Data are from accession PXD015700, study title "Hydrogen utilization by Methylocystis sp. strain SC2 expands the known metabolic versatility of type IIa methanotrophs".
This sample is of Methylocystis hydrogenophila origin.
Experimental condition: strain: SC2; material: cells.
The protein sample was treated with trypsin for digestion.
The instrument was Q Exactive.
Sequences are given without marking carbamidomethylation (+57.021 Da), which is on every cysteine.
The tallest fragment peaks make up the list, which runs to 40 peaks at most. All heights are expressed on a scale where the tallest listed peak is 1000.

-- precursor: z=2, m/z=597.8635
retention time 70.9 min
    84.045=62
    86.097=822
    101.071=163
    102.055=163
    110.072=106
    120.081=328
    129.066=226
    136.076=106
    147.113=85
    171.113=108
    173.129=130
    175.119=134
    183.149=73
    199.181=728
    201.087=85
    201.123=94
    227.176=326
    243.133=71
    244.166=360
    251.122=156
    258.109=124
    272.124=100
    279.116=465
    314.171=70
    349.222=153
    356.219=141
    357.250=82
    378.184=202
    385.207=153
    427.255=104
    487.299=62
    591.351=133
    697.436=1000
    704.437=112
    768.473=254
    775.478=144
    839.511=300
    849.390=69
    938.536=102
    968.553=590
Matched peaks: y1 +R at 175.119, y5 at 487.299, y7 +PI at 697.436, y7 2+ at 349.222, y8 +A at 768.473, y9 +A at 839.511, y10 +E at 968.553, b2 +LI at 227.176, b3 +E at 356.219, b4 +A at 427.255, a2 at 199.181, int. EA at 201.087, int. IE at 243.133, int. EAA at 272.124, int. IEA at 314.171, int. IEAA at 385.207, immonium E-H2O at 84.045, immonium L/I at 86.097, immonium E at 102.055
Candidates:
#1 LIEAAPIAGALR (confidence 0.99)
Monoisotopic mass: 1193.7132 Da
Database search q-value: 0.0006
Source protein: Ribonuclease R (rnr, A0A3G8MCF2)
Residues: 718-729
Order not shown by the fragments: P6-I7, A8-L11
Probably co-isolated: GAEYAISFLPK [z=2] - b2 at 129.066, y1 at 147.113, y2 at 244.166, b3 at 258.109, y3 at 357.250, y5 at 591.351, y6 at 704.437, y8 at 938.536